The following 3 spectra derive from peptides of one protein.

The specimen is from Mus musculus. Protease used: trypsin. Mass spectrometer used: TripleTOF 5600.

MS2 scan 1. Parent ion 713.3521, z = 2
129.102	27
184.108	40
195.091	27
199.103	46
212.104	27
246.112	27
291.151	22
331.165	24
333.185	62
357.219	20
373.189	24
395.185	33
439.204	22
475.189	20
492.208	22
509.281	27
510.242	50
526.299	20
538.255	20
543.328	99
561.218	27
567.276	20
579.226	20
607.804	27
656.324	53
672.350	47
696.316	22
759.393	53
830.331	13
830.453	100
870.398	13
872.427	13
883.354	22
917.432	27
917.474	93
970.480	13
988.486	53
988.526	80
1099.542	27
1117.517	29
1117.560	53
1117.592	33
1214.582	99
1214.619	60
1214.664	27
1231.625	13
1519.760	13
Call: NPPEASASEPIASR
Conf.: firm, 99%
Peak labels: a2 = 184.108 | b2 = 212.104 | b3-H2O = 291.151 | y3 = 333.185 | b5-NH3 = 492.208 | y5-NH3 = 526.299 | y5 = 543.328 | y12(2+) = 607.804 | y13(2+) = 656.324 | y7 = 759.393 | y8 = 830.453 | y9 = 917.474 | y10-H2O = 970.480 | y11-H2O = 1099.542 | y11 = 1117.560 | y12 = 1214.619

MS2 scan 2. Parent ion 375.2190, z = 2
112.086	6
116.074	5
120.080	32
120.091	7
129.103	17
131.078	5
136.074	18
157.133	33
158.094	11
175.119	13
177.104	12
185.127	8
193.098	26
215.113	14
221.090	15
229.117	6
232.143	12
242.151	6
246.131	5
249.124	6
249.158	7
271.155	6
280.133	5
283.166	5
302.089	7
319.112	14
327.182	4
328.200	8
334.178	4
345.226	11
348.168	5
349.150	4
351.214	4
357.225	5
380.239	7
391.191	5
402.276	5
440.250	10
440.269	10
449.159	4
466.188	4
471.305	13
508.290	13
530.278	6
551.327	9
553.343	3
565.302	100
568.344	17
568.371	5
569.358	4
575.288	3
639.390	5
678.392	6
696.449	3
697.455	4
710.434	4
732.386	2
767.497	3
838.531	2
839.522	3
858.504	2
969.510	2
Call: ALGYLGR
Conf.: firm, 98%
Peak labels: Imm-R-NH3 = 112.086 | Imm-Y = 136.074 | a2 = 157.133 | y1-NH3 = 158.094 | y1 = 175.119 | b2 = 185.127 | y2-NH3 = 215.113 | y2 = 232.143 | b3 = 242.151 | y4-NH3(2+) = 246.131 | y3-NH3 = 328.200 | int. LGY = 334.178 | y3 = 345.226 | y4 = 508.290 | y5 = 565.302 | y6 = 678.392

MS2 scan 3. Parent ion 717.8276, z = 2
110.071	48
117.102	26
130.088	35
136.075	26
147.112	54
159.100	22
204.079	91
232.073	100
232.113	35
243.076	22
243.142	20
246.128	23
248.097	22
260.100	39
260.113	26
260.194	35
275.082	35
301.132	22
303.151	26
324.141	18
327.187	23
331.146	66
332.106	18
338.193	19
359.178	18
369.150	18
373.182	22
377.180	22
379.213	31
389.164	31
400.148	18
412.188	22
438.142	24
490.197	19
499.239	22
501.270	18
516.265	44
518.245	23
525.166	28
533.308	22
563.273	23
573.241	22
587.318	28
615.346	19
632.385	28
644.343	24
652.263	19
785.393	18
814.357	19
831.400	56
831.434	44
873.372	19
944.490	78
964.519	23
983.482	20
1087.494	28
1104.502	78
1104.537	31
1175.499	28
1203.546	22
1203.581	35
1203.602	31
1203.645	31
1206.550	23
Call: C[Carbamidomethyl]AVC[Carbamidomethyl]LDTVHFGR
Conf.: firm, 99%
Peak labels: Imm-H = 110.071 | a2 = 204.079 | b2 = 232.073 | a3 = 303.151 | b3 = 331.146 | y3 = 379.213 | int. C[Carbamidomethyl]LDT = 490.197 | y4-NH3 = 499.239 | y4 = 516.265 | y5 = 615.346 | y7 = 831.400 | y8 = 944.490 | y9-NH3 = 1087.494 | y9 = 1104.537 | b10 = 1203.546 | y10 = 1203.602

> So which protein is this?
Citron Rho-interacting kinase (Cit, P49025).